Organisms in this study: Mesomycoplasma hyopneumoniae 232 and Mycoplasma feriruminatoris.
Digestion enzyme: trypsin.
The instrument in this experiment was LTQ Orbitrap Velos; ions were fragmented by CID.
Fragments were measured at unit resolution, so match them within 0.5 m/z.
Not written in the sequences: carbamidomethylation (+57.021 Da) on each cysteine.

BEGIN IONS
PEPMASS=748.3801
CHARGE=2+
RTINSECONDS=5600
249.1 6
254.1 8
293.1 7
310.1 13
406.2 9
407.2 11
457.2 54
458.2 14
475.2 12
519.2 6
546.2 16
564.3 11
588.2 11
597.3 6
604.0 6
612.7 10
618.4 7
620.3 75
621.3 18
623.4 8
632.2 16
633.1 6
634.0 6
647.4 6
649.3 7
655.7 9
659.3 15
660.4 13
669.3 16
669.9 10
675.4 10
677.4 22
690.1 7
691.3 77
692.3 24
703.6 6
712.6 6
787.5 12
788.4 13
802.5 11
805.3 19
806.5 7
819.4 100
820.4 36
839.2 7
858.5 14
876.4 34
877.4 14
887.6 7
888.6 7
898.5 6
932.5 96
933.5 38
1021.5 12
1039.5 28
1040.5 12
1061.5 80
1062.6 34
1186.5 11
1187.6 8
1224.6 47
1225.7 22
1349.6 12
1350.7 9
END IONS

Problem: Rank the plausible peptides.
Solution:
1. ASLYEIQAYFYK (prob. 99%)

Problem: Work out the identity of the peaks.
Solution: y2 +YK = 310.1; y3 +F = 457.2; y4 +Y = 620.3; y5 +A = 691.3; y6 +Q = 819.4; y7 +I = 932.5; y8 +E = 1061.5; y9 +Y = 1224.6; y9^2+ = 612.7; y10^2+ +L = 669.3; b5 = 564.3; b6 +I = 677.4; b7 +Q = 805.3; b8 +A = 876.4; b9 +Y = 1039.5; b10 +F = 1186.5; b11 +Y = 1349.6; y2-NH3 = 293.1; y6-NH3 = 802.5; y9-H2O^2+ = 604.0; b3-H2O = 254.1; b5-H2O = 546.2; b6-H2O = 659.3; b7-H2O = 787.5; b7-NH3 = 788.4; b9-H2O = 1021.5; a4 = 407.2; a6 = 649.3; y3 iso1 = 458.2; y4 iso1 = 621.3; y5 iso1 = 692.3; b7 iso1 = 806.5; y6 iso1 = 820.4; b8 iso1 = 877.4; y7 iso1 = 933.5; b9 iso1 = 1040.5; y8 iso1 = 1062.6; b10 iso1 = 1187.6; y9 iso1 = 1225.7; b11 iso1 = 1350.7

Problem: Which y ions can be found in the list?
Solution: y2, y3, y4, y5, y6, y7, y8, y9 and y10.

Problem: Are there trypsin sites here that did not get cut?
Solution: Zero.

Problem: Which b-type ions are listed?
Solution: b5, b6, b7, b8, b9, b10 and b11.

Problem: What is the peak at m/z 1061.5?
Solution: The peak at m/z 1061.5 belongs to y8, i.e. the last 8 residues (EIQAYFYK), charge 1+.